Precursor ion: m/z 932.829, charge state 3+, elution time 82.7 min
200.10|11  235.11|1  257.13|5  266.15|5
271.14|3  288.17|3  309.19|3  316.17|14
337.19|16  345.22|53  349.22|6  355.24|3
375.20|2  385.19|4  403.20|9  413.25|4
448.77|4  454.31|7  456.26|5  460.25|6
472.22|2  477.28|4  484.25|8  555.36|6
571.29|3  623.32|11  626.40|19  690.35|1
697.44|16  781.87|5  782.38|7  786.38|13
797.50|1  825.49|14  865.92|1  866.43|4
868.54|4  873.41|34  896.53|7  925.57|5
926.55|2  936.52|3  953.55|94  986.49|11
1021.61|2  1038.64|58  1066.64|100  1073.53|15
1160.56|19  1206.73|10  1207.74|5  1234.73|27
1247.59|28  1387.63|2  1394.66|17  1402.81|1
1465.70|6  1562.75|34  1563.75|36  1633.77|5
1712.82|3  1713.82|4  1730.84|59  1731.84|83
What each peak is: y3 +GIR (345.22); y4 +D (460.25); y5 +Y (623.32); y6 +Y (786.38); y7 +S (873.41); y8 +L (986.49); y9 +S (1073.53); y10 +S (1160.56); y11 +S (1247.59); y12 +F (1394.66); y13 +A (1465.70); y14 +P (1562.75); y14++ (781.87); y15 +A (1633.77); y16 +P (1730.84); y16++ (865.92); b3 +RVV (355.24); b4 +V (454.31); b5 +T (555.36); b6 +A (626.40); b7 +A (697.44); b7++ (349.22); b8 +Q (825.49); b8++ (413.25); b9 +A (896.53); b9++ (448.77); b10 +G (953.55); b10++ (477.28); b11 +I (1066.64); b13 +PA (1234.73); b15 +PA (1402.81); y16-H2O (1712.82); y16-NH3 (1713.82); b10-NH3 (936.52); a8 (797.50); a9 (868.54); a11 (1038.64); a13 (1206.73); int(AQ) (200.10); int(FS) (235.11); int(QAG) (257.13); int(PAP) (266.15); int(AAQ) (271.14); int(PAF) (316.17); int(PAPA) (337.19); int(PAFS) (403.20); int(PAPAF) (484.25); int(PAPAFS) (571.29); y14++ 13C (782.38); y14 13C (1563.75); y16 13C (1731.84)
Likeliest peptide: RVVVTAAQAGIPAPAFSSSLSYYDGIR
Confidence: 0.99
Other contenders: none found
Elemental formula: C126H198N34O38 | Intensity explained: 96% | Cleavages seen: 22 of 26 | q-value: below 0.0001 | Observed mass: 2795.465 Da

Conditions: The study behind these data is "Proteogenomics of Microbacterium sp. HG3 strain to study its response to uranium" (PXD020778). Organism of origin: Microbacterium sp. Protease used: trypsin. Instrument for these spectra: Q Exactive HF.